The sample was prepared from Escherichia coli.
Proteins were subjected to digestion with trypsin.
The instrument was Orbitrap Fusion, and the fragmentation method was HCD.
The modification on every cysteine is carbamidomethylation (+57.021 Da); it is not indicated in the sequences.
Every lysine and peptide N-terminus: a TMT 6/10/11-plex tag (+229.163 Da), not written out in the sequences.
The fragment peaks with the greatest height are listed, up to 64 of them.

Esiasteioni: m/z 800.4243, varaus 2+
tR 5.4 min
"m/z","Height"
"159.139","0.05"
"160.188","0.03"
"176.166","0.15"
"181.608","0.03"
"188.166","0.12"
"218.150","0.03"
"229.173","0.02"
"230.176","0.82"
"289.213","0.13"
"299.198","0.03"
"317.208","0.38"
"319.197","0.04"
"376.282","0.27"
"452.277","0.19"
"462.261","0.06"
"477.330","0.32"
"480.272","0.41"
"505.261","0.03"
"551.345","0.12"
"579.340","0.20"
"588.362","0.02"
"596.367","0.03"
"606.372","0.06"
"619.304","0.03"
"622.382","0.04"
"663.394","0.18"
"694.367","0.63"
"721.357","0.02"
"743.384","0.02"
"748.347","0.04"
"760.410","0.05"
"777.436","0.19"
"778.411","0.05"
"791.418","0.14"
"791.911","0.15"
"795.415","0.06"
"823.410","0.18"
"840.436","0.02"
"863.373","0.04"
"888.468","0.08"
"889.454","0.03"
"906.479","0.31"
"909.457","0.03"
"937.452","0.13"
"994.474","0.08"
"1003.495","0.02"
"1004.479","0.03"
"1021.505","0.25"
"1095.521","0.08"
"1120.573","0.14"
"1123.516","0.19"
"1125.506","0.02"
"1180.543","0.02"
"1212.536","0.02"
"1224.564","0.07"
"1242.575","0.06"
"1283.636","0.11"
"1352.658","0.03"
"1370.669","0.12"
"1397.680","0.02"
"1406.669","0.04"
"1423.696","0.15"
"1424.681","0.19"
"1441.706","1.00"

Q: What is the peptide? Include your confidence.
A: SYVDENGETK
Confidence in the match: 99%

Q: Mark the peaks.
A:
- 376.282: y1
- 477.330: y2
- 606.372: y3
- 663.394: y4
- 777.436: y5
- 906.479: y6
- 1021.505: y7
- 1120.573: y8
- 1283.636: y9
- 317.208: b1
- 480.272: b2
- 579.340: b3
- 694.367: b4
- 823.410: b5
- 937.452: b6
- 994.474: b7
- 1123.516: b8
- 1224.564: b9
- 588.362: y3-H2O
- 760.410: y5-NH3
- 888.468: y6-H2O
- 889.454: y6-NH3
- 1003.495: y7-H2O
- 1004.479: y7-NH3
- 462.261: b2-H2O
- 289.213: a1
- 452.277: a2
- 551.345: a3
- 795.415: a5
- 909.457: a6
- 1095.521: a8
- 791.418: parent-H2O²⁺
- 791.911: parent-NH3²⁺

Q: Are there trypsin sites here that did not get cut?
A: The peptide contains none.